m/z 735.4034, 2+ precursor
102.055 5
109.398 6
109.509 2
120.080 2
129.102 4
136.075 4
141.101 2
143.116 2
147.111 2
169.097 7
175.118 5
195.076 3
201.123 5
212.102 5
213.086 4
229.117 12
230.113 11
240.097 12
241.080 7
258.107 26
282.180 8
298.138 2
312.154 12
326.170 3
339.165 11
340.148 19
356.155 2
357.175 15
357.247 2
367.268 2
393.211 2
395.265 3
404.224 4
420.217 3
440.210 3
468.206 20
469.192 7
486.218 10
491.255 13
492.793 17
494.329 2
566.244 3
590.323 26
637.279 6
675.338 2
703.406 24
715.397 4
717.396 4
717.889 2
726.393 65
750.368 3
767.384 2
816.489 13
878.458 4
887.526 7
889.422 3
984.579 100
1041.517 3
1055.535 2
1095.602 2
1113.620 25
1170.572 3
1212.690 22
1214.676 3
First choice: QEVEPALIVSGATR
Match probability: 99%
Modified residues: none
Explained intensity: 86%
Precursor neutral mass: 1468.792 Da
Labelled peaks:
175.118 y1
404.224 y4
491.255 y5
590.323 y6
703.406 y7
816.489 y8
887.526 y9
984.579 y10
492.793 y10++
1113.620 y11
1212.690 y12
258.107 b2
357.175 b3
486.218 b4
767.384 b7
1095.602 y11-H2O
240.097 b2-H2O
241.080 b2-NH3
339.165 b3-H2O
340.148 b3-NH3
468.206 b4-H2O
469.192 b4-NH3
566.244 b5-NH3
637.279 b6-NH3
750.368 b7-NH3
230.113 a2
726.393 precursor-H2O++
141.101 internal PA-CO
169.097 internal PA
201.123 internal EV-CO
229.117 internal EV
282.180 internal PAL
298.138 internal EPA
326.170 internal VEP
395.265 internal PALI
494.329 internal PALIV
102.055 imm. E

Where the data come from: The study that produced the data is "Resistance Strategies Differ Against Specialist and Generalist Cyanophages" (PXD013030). Conditions of this sample: organism: Synechococcus; treatment: cyanophage infection. Digestion protease: trypsin. Setup: Q Exactive, HCD.